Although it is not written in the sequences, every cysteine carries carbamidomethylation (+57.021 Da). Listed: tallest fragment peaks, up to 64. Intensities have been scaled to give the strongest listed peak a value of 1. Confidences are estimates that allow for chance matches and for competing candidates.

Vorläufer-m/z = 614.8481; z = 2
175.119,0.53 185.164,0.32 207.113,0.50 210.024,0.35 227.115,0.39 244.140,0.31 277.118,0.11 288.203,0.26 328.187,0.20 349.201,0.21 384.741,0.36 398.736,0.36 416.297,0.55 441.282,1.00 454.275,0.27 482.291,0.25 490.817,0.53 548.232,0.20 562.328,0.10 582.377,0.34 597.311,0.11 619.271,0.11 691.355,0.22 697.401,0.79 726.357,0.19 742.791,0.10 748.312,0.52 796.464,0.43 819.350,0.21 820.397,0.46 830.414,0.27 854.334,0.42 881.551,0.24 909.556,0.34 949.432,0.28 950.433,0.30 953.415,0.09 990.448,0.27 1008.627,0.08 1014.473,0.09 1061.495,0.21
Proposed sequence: SRPLKDVLVDS - 99%
Modified residues: none
Formula: C53H93N15O18
Precursor error: -0.5 ppm
Explained intensity: 32%
Bonds covered: 8 of 10
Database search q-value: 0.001
Protein: Fibrinogen alpha chain (LOC106578169, A0A1S3N9Y0)
Location: 223-233
Organism: Salmo salar
Matched peaks:
175.119,0.53(none) 185.164,0.32(none) 207.113,0.50(none) 210.024,0.35(none) 227.115,0.39(b2-NH3) 244.140,0.31(b2) 277.118,0.11(none) 288.203,0.26(none) 328.187,0.20(DVL internal) 349.201,0.21(b6++) 384.741,0.36(none) 398.736,0.36(b7++) 416.297,0.55(none) 441.282,1.00(none) 454.275,0.27(b4) 482.291,0.25(none) 490.817,0.53(none) 548.232,0.20(none) 562.328,0.10(b10++) 582.377,0.34(b5) 597.311,0.11(none) 619.271,0.11(none) 691.355,0.22(none) 697.401,0.79(b6) 726.357,0.19(none) 742.791,0.10(none) 748.312,0.52(none) 796.464,0.43(b7) 819.350,0.21(none) 820.397,0.46(none) 830.414,0.27(none) 854.334,0.42(none) 881.551,0.24(a8) 909.556,0.34(b8) 949.432,0.28(none) 950.433,0.30(none) 953.415,0.09(none) 990.448,0.27(none) 1008.627,0.08(b9) 1014.473,0.09(none) 1061.495,0.21(none)

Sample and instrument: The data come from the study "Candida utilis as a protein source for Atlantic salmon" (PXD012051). The sample was taken from Salmo salar. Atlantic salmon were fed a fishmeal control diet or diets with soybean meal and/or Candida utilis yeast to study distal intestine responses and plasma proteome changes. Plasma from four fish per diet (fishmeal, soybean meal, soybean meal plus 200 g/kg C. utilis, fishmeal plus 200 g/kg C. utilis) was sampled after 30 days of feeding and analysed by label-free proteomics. Sample conditions: material: blood plasma. The proteins were cleaved with trypsin. The mass spectrometer used for acquisition was Q Exactive.